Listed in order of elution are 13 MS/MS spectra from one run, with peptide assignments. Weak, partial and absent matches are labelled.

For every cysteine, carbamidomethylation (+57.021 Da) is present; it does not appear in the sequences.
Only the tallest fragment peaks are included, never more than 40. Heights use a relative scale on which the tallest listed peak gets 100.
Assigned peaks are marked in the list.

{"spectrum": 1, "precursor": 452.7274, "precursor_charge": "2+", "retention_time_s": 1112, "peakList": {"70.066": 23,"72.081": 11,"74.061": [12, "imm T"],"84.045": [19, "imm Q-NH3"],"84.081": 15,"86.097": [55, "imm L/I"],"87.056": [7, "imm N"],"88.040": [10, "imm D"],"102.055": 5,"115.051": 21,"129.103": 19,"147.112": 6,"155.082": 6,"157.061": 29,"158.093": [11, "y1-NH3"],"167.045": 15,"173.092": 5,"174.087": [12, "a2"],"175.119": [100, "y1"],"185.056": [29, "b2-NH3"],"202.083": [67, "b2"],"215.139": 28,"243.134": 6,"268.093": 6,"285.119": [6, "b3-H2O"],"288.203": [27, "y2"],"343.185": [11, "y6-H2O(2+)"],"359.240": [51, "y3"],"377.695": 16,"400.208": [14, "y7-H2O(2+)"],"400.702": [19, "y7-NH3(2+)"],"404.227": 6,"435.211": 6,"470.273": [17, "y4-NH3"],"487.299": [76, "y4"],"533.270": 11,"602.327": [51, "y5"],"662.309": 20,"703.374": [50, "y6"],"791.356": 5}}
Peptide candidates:
  SNTDQAIR, high, 99%
PTMs: none
Precursor error: -0.8 ppm
Bonds covered: 6 of 7
Species: Drosophila melanogaster

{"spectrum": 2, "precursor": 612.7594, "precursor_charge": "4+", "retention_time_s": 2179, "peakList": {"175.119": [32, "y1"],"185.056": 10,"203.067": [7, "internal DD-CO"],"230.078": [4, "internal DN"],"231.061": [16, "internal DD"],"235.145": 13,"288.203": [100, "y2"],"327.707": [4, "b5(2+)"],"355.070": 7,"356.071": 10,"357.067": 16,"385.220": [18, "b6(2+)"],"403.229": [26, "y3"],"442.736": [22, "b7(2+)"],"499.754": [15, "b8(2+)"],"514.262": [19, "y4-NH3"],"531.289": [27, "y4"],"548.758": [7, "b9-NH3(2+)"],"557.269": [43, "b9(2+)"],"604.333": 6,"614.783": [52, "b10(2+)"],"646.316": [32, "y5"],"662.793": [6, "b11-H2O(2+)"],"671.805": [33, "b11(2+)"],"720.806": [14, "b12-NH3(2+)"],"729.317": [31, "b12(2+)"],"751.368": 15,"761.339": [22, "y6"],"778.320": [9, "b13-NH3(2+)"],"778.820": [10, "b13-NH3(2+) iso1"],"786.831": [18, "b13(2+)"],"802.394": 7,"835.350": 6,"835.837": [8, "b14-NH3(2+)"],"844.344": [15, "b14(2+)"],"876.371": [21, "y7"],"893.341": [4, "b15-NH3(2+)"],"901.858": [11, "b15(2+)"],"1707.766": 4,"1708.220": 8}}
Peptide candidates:
  LLRRDDDNDDNDDDDDQDIR, high, 99%
PTMs: none
Precursor error: +0.7 ppm
Bonds covered: 15 of 19
Species: Drosophila melanogaster

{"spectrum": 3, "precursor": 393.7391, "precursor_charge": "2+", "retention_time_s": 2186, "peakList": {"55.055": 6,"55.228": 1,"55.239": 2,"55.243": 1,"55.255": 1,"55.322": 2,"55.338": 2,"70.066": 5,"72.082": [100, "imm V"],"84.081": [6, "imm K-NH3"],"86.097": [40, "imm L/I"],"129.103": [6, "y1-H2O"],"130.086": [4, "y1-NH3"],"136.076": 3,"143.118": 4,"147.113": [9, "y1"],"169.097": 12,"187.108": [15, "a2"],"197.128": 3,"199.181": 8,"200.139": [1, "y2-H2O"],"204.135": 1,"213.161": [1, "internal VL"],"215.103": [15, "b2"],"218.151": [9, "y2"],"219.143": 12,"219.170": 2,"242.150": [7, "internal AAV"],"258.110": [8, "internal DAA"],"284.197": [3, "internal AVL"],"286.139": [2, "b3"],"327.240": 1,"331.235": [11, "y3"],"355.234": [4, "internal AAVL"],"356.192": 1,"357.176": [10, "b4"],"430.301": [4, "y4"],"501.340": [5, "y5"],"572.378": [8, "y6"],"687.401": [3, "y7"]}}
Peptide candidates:
  VDAAVLAK, high, 99%
PTMs: none
Precursor error: -1.3 ppm
Bonds covered: 7 of 7

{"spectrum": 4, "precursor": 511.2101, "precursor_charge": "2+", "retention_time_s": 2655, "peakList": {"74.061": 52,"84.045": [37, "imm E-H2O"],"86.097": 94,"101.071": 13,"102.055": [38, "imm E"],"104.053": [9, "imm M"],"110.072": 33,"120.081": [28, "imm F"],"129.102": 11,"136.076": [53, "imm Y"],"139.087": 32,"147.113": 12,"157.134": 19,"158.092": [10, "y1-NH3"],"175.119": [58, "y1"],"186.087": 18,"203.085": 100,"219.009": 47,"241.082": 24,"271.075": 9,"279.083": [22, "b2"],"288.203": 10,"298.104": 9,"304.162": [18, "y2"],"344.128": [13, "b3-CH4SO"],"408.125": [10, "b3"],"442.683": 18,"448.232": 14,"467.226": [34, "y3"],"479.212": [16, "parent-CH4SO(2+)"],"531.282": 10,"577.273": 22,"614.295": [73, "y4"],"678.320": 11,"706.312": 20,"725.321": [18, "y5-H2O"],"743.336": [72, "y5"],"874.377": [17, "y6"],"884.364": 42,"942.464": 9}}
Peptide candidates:
  M[+15.9949]MEFYER, fairly high, 95%
PTMs: oxidation on M1
Precursor error: +1.1 ppm
Bonds covered: 6 of 6
Species: Drosophila melanogaster

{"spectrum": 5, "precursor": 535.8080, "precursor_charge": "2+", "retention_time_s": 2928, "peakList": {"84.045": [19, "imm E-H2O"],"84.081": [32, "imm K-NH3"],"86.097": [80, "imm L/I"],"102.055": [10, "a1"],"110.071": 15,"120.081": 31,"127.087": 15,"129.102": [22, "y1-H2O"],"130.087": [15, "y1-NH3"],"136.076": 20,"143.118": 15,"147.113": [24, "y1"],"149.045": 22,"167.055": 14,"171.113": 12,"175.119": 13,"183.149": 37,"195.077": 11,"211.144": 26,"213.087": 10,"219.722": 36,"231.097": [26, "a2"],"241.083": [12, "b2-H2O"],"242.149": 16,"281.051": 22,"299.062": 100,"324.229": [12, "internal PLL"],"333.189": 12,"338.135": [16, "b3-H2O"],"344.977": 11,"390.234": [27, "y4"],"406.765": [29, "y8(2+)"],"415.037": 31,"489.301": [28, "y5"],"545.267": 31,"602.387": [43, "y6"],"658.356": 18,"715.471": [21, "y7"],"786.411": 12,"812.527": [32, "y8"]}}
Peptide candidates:
  EEPLLVGSVK, high, 99%
PTMs: none
Precursor error: -0.4 ppm
Bonds covered: 6 of 9
Species: Drosophila melanogaster

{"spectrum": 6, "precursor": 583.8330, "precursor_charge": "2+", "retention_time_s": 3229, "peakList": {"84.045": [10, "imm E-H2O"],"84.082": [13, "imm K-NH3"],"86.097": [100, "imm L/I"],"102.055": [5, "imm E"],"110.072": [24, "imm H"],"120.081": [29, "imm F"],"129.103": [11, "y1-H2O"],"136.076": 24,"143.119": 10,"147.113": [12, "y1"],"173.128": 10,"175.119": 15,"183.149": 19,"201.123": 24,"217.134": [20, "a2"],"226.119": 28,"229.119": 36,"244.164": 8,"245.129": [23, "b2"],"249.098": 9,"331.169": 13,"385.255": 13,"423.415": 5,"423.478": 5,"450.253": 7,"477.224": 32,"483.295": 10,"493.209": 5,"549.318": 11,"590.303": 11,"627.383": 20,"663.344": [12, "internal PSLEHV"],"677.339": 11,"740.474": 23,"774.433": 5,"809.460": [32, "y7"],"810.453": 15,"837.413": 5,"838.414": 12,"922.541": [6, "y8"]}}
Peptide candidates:
  FPLPSLEHVK, fairly high, 90%
PTMs: none
Precursor error: +1.6 ppm
Bonds covered: 3 of 9
Species: Drosophila melanogaster

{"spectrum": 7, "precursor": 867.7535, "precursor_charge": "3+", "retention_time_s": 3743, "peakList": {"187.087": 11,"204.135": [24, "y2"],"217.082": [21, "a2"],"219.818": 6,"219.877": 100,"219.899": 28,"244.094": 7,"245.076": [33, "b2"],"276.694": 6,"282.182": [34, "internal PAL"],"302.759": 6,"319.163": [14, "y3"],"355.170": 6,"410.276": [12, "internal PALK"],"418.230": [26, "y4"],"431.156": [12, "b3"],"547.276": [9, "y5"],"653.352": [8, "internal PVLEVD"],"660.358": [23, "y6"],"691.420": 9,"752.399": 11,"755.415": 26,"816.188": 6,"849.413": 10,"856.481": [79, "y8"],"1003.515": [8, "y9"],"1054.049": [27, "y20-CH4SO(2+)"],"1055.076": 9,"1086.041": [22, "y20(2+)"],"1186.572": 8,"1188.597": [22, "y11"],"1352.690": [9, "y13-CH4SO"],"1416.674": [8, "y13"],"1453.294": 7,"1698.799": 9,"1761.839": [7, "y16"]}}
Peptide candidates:
  DEWPALKPTM[+15.9949]PMGQM[+15.9949]PVLEVDGK, medium, 80%
  DEWPALKPTMPM[+15.9949]GQM[+15.9949]PVLEVDGK, very low, 20%
These differ only in where the modification sits.
Species: Drosophila melanogaster

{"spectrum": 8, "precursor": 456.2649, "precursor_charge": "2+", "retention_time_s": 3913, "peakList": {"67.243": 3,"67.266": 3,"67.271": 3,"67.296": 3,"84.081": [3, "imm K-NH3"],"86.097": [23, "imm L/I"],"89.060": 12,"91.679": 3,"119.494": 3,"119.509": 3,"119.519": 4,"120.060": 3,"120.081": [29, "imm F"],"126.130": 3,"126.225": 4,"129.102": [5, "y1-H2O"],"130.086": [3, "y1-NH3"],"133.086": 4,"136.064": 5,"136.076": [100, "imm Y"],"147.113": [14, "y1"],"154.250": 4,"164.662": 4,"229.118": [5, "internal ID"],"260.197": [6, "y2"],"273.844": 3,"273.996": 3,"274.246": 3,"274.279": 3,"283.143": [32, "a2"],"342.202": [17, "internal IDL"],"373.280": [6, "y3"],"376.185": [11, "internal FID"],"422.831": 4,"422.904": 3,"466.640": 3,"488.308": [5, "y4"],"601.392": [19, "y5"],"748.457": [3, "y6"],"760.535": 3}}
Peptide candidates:
  YFIDLLK, high, 99%
PTMs: none
Precursor error: -1.3 ppm
Bonds covered: 6 of 6
Species: Drosophila melanogaster

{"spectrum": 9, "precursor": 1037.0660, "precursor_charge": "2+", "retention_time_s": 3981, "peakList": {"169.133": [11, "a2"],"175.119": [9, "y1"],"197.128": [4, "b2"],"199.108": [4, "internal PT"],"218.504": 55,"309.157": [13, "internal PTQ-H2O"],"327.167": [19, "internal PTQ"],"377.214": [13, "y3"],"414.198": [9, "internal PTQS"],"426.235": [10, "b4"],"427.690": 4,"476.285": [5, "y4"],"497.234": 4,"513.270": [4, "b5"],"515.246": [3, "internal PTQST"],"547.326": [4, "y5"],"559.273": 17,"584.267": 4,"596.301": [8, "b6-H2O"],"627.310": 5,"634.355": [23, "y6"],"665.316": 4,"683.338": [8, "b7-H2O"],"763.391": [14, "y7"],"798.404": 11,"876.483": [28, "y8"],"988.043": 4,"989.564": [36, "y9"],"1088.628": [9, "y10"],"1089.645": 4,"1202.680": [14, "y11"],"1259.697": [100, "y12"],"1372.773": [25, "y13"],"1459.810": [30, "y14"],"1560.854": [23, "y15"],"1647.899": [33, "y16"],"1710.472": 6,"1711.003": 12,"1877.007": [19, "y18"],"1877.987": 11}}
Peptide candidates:
  VPTQSTSIGNVILESAVTTR, high, 99%
PTMs: none
Precursor error: +2.9 ppm
Bonds covered: 16 of 19
Species: Drosophila melanogaster

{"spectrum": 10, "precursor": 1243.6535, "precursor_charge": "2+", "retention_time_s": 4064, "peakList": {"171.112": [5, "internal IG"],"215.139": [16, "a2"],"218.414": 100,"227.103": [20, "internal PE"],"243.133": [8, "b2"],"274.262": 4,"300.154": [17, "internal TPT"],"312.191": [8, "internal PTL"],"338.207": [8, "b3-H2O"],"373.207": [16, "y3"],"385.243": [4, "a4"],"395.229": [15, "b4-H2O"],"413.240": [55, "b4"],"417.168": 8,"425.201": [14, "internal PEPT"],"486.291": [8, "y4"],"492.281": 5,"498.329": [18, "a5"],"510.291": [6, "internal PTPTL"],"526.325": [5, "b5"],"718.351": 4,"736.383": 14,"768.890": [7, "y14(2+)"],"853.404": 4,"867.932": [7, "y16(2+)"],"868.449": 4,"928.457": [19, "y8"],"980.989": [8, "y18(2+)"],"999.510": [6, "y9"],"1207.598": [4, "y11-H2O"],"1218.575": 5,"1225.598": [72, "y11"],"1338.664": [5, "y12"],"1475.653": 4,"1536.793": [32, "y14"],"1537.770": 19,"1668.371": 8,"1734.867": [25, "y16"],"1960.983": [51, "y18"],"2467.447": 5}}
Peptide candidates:
  EIIGIPEPTPTLPEAPTEDLPEK, high, 99%
PTMs: none
Precursor error: +3.4 ppm
Bonds covered: 11 of 22
Species: Drosophila melanogaster

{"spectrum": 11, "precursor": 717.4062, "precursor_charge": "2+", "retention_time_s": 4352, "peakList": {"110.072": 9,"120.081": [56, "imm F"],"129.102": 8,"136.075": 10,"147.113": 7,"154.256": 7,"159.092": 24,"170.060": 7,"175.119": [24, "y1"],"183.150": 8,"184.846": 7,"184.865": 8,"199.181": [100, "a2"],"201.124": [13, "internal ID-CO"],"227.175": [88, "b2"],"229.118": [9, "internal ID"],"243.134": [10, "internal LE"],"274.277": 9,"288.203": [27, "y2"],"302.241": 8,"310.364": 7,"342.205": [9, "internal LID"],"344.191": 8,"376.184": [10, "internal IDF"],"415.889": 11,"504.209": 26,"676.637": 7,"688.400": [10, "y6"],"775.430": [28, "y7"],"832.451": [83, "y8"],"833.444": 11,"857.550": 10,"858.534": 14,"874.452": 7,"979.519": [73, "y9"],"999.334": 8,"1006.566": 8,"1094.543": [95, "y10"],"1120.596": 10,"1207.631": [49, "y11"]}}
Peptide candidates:
  LLIDFGSGTLELR, high, 99%
PTMs: none
Precursor error: +3.7 ppm
Bonds covered: 8 of 12

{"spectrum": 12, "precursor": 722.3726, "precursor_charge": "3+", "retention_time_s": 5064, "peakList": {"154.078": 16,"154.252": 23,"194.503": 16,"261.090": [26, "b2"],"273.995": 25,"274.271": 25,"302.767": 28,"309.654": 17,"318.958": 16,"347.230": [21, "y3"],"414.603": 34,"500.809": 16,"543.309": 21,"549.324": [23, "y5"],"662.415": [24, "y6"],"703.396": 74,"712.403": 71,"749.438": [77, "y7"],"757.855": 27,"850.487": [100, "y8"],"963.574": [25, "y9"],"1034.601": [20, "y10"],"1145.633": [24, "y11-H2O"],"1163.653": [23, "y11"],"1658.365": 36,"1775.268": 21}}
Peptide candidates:
  MEGQLSDLQEALTSITTSLK, fairly high, 90%
PTMs: none
Precursor error: +1.2 ppm
Bonds covered: 9 of 19
Species: Drosophila melanogaster

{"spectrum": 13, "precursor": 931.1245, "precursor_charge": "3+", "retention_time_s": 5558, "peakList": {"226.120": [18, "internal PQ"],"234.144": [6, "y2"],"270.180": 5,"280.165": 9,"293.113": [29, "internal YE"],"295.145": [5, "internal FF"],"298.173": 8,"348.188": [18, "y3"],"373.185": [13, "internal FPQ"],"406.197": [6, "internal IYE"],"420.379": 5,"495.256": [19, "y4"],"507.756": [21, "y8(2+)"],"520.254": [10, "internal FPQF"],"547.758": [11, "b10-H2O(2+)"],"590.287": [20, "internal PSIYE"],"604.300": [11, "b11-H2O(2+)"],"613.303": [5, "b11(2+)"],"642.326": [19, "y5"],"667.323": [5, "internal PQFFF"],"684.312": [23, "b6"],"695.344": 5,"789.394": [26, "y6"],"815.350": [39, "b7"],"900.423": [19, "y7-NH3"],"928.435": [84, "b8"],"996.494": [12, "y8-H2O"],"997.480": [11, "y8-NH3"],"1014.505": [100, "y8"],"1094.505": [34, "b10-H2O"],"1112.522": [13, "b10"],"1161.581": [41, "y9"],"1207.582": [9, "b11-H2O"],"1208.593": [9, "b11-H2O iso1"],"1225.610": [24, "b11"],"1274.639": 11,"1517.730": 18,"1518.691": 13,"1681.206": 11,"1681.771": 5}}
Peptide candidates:
  NDFHGLMLPSIYEIFPQFFFNSK, high, 99%
PTMs: none
Precursor error: +0.0 ppm
Bonds covered: 12 of 22
Species: Drosophila melanogaster

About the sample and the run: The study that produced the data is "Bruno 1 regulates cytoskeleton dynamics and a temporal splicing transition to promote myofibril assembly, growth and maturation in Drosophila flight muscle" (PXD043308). Species sampled: Drosophila melanogaster. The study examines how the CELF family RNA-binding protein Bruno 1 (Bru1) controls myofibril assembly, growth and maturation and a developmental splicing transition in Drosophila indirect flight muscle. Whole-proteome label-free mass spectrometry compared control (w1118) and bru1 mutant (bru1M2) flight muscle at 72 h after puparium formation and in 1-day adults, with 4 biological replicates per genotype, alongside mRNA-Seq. Experimental condition: material: flight muscle. Digestion enzyme: trypsin. Instrument: Q Exactive HF; fragmentation: HCD.